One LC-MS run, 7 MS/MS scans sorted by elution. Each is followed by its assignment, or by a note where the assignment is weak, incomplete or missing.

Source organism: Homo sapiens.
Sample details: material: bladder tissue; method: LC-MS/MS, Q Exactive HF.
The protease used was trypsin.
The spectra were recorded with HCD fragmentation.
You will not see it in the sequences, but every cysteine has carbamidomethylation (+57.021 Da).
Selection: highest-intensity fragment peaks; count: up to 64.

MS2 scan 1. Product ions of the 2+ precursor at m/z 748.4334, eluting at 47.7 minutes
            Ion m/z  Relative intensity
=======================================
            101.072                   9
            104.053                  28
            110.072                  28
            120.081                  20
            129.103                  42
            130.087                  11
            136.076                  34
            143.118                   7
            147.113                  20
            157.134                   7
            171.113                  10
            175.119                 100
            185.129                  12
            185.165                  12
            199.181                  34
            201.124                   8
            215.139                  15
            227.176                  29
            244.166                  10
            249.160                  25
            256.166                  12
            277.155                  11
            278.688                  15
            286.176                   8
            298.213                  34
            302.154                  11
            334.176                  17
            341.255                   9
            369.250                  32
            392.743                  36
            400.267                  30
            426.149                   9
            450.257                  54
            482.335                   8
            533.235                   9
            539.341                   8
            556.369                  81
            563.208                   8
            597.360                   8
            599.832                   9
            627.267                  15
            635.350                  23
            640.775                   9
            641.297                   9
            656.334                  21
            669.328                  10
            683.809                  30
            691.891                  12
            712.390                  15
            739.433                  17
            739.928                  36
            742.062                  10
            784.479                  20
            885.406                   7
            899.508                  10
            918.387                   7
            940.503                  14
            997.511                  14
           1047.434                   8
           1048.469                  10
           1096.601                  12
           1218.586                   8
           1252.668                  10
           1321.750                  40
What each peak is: internal LA-CO 157.134, y1+ 175.119, internal LA 185.129, a2+ 199.181, b2+ 227.176, internal LAA 256.166, b3+ 298.213, a4+ 341.255, b4+ 369.250, y6++ 392.743, y3+ 400.267, y7++ 450.257, b5+ 482.335, y4-NH3+ 539.341, y4+ 556.369, b6+ 597.360, y10++ 599.832, y11++ 635.350, y12++ 691.891, b7+ 712.390, precursor-H2O++ 739.433, precursor-NH3++ 739.928, y6+ 784.479, y7+ 899.508, b9+ 940.503, y8-NH3+ 997.511, b10+ 1096.601, y11-NH3+ 1252.668, b12+ 1321.750
Peptide: LLAAIDDIDRPKR
How sure: firm, 99%

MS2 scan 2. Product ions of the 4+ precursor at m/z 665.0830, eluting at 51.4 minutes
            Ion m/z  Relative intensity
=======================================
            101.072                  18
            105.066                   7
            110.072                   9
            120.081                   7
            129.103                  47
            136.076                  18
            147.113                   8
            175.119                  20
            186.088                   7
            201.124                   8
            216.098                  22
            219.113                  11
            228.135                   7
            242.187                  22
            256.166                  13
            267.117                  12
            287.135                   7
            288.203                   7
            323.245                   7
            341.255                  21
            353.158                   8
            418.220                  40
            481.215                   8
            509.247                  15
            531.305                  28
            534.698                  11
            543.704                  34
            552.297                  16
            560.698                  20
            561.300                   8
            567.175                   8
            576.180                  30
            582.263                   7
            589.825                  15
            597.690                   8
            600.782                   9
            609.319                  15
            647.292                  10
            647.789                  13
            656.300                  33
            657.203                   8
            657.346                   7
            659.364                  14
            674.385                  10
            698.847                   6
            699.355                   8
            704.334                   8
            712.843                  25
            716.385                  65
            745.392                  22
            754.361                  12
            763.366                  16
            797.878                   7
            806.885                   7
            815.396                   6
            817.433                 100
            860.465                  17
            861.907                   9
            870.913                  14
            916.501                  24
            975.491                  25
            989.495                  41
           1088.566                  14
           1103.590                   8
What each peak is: imm. Q 101.072, imm. H 110.072, y1+ 175.119, internal GQ 186.088, internal VT 201.124, b2+ 216.098, internal QV 228.135, internal TGQ 287.135, b3+ 353.158, y3+ 418.220, b4+ 481.215, b13+++ 509.247, y4+ 531.305, b5+ 582.263, b11-H2O++ 647.292, b11-NH3++ 647.789, b11++ 656.300, y5+ 659.364, y6-NH3+ 699.355, b12-NH3++ 704.334, b12++ 712.843, y6+ 716.385, b13-H2O++ 754.361, b13++ 763.366, b14-H2O++ 797.878, b14++ 806.885, y7+ 817.433, b15-H2O++ 861.907, b15++ 870.913, y8+ 916.501
Peptide: SQHQTKEEQSQITSQVTGQIGWR as its M+1 isotope
How sure: good, 90%

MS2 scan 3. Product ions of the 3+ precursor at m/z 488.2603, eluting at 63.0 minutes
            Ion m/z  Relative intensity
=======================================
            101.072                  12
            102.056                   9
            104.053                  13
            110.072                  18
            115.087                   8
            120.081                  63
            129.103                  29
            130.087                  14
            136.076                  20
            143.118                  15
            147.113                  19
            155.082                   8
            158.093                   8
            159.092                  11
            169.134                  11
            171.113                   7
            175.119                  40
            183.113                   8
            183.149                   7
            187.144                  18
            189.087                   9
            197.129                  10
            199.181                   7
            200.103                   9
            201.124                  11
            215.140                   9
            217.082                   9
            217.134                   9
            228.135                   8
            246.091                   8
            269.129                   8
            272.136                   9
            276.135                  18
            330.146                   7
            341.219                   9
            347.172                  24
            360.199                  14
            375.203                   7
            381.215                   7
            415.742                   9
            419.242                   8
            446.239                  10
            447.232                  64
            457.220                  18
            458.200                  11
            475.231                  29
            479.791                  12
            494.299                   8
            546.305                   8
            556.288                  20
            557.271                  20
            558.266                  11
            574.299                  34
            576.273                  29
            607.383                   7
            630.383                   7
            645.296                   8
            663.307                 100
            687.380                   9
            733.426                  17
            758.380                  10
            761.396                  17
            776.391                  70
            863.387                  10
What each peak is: a1+ 101.072, imm. E 102.056, imm. F 120.081, y1-NH3+ 158.093, y1+ 175.119, internal LS-H2O 183.113, internal SE-CO 189.087, b2+ 200.103, internal LS 201.124, internal SE 217.082, internal QV 228.135, y2-NH3+ 272.136, internal FQ 276.135, b3-NH3+ 330.146, internal QVI 341.219, b3+ 347.172, y3+ 360.199, internal FQV 375.203, internal AFQV 446.239, y4+ 447.232, b4-H2O+ 457.220, b4-NH3+ 458.200, b4+ 475.231, a5+ 546.305, b5-H2O+ 556.288, b5-NH3+ 557.271, y5-H2O+ 558.266, b5+ 574.299, y5+ 576.273, y6-H2O+ 645.296, y6+ 663.307, b6+ 687.380, y7-H2O+ 758.380, y7+ 776.391
Peptide: QAFQVILSESANR
How sure: firm, 99%

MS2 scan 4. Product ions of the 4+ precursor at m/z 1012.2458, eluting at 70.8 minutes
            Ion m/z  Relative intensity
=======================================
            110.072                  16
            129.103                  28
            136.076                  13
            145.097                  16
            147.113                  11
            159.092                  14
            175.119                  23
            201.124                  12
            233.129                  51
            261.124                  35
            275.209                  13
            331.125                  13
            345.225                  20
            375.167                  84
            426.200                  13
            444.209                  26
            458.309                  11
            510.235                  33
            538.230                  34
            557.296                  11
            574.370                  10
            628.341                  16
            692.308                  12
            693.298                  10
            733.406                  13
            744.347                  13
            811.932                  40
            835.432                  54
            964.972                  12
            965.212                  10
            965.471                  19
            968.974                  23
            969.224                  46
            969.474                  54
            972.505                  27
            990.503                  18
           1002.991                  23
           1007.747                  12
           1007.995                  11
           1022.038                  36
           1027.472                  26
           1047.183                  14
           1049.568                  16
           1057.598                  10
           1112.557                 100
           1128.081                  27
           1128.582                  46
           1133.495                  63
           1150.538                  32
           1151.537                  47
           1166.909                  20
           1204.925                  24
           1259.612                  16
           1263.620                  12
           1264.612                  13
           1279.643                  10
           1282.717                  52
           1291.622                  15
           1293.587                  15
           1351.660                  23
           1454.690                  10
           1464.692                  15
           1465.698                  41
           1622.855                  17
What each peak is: imm. H 110.072, y1-H2O+ 129.103, imm. Y 136.076, a2+ 145.097, y1+ 147.113, imm. W 159.092, y2+ 275.209, internal PYN 375.167, internal PYNY 538.230, y4+ 574.370, b6-H2O+ 692.308, y14++ 811.932, y34++++ 968.974, y34++++ isotope 969.224, y34++++ 2nd isotope 969.474, y17++ 972.505, precursor-NH3++++ 1007.747, precursor-NH3++++ isotope 1007.995, y18++ 1022.038, y28+++ 1047.183, y9+ 1057.598, y30+++ 1112.557, y20++ 1128.081, y20++ isotope 1128.582, y31+++ 1166.909, y32+++ 1204.925, y11+ 1282.717, y34+++ 1291.622, y14+ 1622.855
Peptide: ATPYNYPVPVRDDGNMPDVPSHPQDPQGPSLEWLKK as its M+1 isotope
How sure: good, 90%

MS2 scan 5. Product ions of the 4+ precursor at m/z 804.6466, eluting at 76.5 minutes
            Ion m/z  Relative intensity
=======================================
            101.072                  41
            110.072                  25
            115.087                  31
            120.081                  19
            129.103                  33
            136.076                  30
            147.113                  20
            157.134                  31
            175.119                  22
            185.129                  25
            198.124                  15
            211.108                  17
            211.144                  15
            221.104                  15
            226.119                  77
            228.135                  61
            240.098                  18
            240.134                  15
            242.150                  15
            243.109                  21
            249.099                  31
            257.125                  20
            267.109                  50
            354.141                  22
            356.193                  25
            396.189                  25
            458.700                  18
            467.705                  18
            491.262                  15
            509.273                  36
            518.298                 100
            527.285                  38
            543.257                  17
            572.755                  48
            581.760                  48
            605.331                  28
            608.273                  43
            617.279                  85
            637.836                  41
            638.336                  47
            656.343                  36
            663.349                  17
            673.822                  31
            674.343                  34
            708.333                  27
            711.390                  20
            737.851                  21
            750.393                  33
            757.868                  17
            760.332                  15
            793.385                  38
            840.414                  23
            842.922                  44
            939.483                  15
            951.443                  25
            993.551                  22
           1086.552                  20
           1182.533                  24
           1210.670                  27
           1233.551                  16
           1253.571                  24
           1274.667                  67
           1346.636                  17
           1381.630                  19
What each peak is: imm. Q 101.072, imm. H 110.072, imm. F 120.081, y1-H2O+ 129.103, y1+ 147.113, b2-H2O+ 249.099, b2+ 267.109, b3+ 354.141, b9-H2O++ 458.700, b9++ 467.705, b11-H2O++ 572.755, b11++ 581.760, b12-H2O++ 608.273, b12++ 617.279, y10++ 637.836, y10++ isotope 638.336, b13++ 673.822, b14++ 737.851, y12++ 750.393, y7+ 951.443, y10-CH4SO+ 1210.670, b12+ 1233.551, y10+ 1274.667, b13+ 1346.636
Peptide: EHSSLGHADLDALQQNPQPLIFHM[+15.9949]EMLK
How sure: tentative, 50%
Lower-ranked matches: EHSSLGHADLDALQQNPQPLIFHMEM[+15.9949]LK, tentative, 40%

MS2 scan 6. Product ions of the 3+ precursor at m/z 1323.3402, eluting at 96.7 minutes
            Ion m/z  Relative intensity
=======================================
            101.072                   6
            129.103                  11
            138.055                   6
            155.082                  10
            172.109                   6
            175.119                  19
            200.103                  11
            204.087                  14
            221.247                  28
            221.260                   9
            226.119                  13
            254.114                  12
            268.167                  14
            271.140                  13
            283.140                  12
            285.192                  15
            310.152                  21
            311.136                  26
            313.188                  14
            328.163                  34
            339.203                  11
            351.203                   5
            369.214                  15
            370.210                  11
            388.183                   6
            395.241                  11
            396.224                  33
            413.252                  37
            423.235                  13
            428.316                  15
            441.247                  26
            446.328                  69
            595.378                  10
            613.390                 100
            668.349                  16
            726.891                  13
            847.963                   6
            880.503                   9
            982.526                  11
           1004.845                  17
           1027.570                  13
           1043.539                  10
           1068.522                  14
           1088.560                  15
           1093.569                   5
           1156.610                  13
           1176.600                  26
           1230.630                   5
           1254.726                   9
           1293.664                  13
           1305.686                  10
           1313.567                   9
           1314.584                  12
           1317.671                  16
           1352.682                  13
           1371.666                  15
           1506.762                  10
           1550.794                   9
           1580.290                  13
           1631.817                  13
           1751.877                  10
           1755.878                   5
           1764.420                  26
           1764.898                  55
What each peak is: a1+ 101.072, a2+ 172.109, y1+ 175.119, b2+ 200.103, b3-NH3+ 254.114, internal GIP 268.167, b3+ 271.140, b4-H2O+ 310.152, b4-NH3+ 311.136, internal AAGI 313.188, b4+ 328.163, internal AGIP 339.203, internal PGIT 369.214, a5+ 413.252, b5-H2O+ 423.235, b5+ 441.247, y5+ 668.349, y7+ 880.503, y17++ 982.526, y8+ 1027.570, y19++ 1088.560, y9+ 1156.610, y22++ 1230.630, y10+ 1293.664, precursor-NH3+++ 1317.671, y13+ 1550.794, y28++ 1580.290, y15+ 1751.877, b34-NH3++ 1755.878, b34++ 1764.420
Peptide: QAAGIPGITPTEEKDGNLPDIVNSGSLHEFLVNLHER
How sure: good, 90%

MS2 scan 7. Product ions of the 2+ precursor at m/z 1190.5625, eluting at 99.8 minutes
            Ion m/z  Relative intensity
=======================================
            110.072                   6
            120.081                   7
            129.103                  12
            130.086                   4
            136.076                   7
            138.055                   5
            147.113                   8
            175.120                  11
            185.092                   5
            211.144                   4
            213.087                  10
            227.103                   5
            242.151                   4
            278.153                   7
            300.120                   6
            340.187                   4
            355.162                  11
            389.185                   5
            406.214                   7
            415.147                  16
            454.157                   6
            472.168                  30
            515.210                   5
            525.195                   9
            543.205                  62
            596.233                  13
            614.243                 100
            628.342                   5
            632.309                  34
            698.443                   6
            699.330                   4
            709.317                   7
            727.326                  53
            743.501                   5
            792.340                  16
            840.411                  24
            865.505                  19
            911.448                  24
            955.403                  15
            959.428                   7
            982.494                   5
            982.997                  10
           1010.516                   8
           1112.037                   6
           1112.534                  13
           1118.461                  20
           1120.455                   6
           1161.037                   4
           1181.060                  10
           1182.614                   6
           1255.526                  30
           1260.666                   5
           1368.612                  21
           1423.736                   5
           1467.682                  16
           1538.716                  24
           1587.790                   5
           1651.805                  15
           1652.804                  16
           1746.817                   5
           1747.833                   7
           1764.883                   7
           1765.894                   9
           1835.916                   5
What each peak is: imm. H 110.072, y1-H2O+ 129.103, y1-NH3+ 130.086, imm. Y 136.076, y1+ 147.113, y2+ 278.153, internal PEQ 355.162, y3-NH3+ 389.185, y3+ 406.214, y5+ 632.309, y6+ 792.340, y7+ 955.403, y17++ 982.494, y17++ isotope 982.997, y20++ 1112.037, y20++ isotope 1112.534, y8+ 1118.461, y9+ 1255.526, y10+ 1368.612, y11+ 1467.682, y12+ 1538.716, y13+ 1651.805, y13+ isotope 1652.804, y14+ 1764.883, y14+ isotope 1765.894, y15+ 1835.916
Peptide: [+42.0106]-DGSDGAALLAVIHYYCPEQMK
How sure: good, 90%